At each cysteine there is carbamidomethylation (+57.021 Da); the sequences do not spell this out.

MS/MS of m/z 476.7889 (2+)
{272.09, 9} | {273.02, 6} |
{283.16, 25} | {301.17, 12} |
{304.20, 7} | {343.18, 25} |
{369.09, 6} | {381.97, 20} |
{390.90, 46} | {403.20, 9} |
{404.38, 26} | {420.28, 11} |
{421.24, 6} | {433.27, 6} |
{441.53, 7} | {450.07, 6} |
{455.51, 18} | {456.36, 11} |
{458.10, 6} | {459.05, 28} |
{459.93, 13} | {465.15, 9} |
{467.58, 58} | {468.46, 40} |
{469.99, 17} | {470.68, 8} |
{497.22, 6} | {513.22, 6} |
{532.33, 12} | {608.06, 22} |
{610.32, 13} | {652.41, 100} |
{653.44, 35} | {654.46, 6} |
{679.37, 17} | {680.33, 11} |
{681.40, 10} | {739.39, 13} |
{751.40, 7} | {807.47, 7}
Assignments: y2 +PR 272.09; y3 +A 343.18; y6 +PVL 652.41; y7²⁺ +Q 390.90; b3 +ATQ 301.17; b5 +PV 497.22; b6 +L 610.32; b3-H2O 283.16; prec-H2O²⁺ 467.58; y6 M+1 653.44
ID: ATQPVLAPR (prob. 99%)
Mass error: +13.7 ppm
Backbone bonds with an ion: 5 of 8
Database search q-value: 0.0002

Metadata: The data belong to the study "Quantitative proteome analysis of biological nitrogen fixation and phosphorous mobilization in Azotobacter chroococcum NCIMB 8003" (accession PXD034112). Digestion: trypsin. Mass spectrometer Orbitrap Fusion, fragmentation CID. MS2 resolution: low (0.5 m/z tolerance).